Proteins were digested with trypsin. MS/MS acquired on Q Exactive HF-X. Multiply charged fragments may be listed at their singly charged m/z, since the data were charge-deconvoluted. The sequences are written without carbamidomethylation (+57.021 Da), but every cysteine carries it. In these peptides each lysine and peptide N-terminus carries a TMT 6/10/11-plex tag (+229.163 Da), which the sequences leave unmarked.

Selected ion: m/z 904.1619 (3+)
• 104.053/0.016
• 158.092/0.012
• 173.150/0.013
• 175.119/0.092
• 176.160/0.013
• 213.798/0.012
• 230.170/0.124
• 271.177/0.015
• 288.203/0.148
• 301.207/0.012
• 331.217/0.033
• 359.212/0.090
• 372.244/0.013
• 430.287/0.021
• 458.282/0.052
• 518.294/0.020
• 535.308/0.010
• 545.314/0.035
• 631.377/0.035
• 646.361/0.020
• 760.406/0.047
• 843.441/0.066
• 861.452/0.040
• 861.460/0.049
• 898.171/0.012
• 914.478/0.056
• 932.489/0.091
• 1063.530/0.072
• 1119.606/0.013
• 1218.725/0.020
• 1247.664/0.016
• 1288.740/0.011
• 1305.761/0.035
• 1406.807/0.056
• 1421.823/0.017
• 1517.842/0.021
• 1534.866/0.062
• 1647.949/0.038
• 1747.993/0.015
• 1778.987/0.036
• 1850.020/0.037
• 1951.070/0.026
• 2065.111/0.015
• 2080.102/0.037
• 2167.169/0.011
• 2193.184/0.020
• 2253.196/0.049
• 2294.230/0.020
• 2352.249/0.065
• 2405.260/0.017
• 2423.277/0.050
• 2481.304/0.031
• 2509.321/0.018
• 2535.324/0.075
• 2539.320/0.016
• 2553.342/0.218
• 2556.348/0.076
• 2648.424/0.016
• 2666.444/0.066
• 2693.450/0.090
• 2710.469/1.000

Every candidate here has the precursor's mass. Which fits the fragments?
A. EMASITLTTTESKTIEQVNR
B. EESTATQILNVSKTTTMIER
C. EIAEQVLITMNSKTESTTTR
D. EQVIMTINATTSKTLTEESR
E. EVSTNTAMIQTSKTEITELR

Select E (EVSTNTAMIQTSKTEITELR).

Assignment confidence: 99%
Assignments: 104.053 [immonium M], 158.092 [y1-NH3], 175.119 [y1], 230.170 [tag ion], 271.177 [y2-NH3], 288.203 [y2], 331.217 [a1], 359.212 [b1], 430.287 [a2], 458.282 [b2], 518.294 [y4], 545.314 [b3], 631.377 [y5], 646.361 [b4], 760.406 [b5], 843.441 [b6-H2O], 861.452 [b6], 861.460 [y7], 914.478 [b7-H2O], 932.489 [b7], 1063.530 [b8], 1218.725 [y8], 1288.740 [y9-NH3], 1305.761 [y9], 1406.807 [y10], 1517.842 [y11-NH3], 1534.866 [y11], 1647.949 [y12], 1778.987 [y13], 1850.020 [b13], 1951.070 [b14], 2065.111 [y16], 2080.102 [b15], 2193.184 [b16], 2253.196 [y18], 2294.230 [b17], 2352.249 [y19], 2405.260 [b18-H2O], 2423.277 [b18], 2710.469 [parent]